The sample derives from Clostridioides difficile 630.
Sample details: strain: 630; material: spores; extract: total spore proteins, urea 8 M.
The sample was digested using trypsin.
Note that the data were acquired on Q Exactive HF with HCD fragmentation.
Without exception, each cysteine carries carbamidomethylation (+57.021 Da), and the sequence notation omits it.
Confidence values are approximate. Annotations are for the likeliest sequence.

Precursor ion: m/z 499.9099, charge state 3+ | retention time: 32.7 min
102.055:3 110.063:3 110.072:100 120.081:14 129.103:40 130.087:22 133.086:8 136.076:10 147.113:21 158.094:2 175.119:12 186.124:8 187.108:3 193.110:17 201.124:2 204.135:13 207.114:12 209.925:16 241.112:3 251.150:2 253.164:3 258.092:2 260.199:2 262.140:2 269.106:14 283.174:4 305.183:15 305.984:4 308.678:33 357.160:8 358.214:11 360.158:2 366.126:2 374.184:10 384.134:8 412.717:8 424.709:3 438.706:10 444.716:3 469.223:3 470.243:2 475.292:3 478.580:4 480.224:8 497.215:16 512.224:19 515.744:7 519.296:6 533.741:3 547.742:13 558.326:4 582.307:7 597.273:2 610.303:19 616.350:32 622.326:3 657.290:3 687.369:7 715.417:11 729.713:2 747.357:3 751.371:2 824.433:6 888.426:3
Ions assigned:
  147.113 y1
  204.135 y2
  305.183 y3
  475.292 y5
  622.326 y6
  751.371 y7
  888.426 y8
  444.716 y8(2+)
  269.106 b2
  384.134 b3
  497.215 b4
  610.303 b5
  747.357 b6
  374.184 b6(2+)
  438.706 b7(2+)
  512.224 b8(2+)
  547.742 b9(2+)
  597.273 b10(2+)
  129.103 y1-18
  130.087 y1-17
  186.124 y2-18
  187.108 y2-17
  558.326 y6-64
  687.369 y7-64
  824.433 y8-64
  412.717 y8-64(2+)
  366.126 b3-18
  241.112 a2
  469.223 a4
  582.307 a5
  478.580 parent-64(3+)
  201.124 int VT
  251.150 int IH
  360.158 int MDI
  102.055 immonium E
  110.072 immonium H
Best candidate: HMDIIHEM[+15.9949]AVTGK
Match confidence: almost certain
Competing matches: none
Molecular formula: C63H104N18O20S2
Calculated monoisotopic mass: 1496.7116 Da
Precursor error: -2.5 ppm
Intensity explained: 63%
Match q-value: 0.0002